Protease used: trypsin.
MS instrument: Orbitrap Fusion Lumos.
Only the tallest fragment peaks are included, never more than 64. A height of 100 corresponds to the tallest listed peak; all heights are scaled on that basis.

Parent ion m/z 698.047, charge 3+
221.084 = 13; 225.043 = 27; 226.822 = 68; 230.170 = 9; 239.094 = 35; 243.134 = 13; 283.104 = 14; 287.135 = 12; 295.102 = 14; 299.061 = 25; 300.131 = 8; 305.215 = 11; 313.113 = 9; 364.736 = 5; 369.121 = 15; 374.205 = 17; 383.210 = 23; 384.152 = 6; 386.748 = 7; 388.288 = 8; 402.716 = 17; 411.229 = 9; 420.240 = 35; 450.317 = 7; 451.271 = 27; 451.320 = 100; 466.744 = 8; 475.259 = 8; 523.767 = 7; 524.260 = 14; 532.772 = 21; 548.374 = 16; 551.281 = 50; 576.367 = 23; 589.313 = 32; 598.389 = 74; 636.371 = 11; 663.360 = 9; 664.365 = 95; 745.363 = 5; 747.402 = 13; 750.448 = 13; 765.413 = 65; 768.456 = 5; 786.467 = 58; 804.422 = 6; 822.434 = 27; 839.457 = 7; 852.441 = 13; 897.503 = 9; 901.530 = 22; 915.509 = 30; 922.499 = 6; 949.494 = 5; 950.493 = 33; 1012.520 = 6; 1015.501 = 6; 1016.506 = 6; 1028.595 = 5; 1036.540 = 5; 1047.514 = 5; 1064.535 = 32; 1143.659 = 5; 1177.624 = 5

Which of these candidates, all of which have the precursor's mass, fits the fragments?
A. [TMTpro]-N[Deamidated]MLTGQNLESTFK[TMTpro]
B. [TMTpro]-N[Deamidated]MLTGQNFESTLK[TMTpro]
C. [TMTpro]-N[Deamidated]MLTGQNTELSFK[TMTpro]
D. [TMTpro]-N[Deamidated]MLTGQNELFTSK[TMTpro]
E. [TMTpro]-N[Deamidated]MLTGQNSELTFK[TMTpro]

The answer is A, [TMTpro]-N[Deamidated]MLTGQNLESTFK[TMTpro]. Count the b and y ions that match: 13 for A, 9 for B, 10 for C, 10 for D and 10 for E.

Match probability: 99%
Ions assigned:
  243.134 internal LE
  287.135 internal TGQ
  300.131 internal GQN
  305.215 whole tag
  420.240 b1
  451.320 y1
  551.281 b2
  598.389 y2
  636.371 a3
  664.365 b3
  747.402 b4-H2O
  765.413 b4
  768.456 y4-H2O
  786.467 y4
  804.422 b5-H2O
  822.434 b5
  897.503 y5-H2O
  915.509 y5
  922.499 a6
  950.493 b6
  1028.595 y6
  1036.540 a7
  1047.514 b7-NH3
  1064.535 b7
  1177.624 b8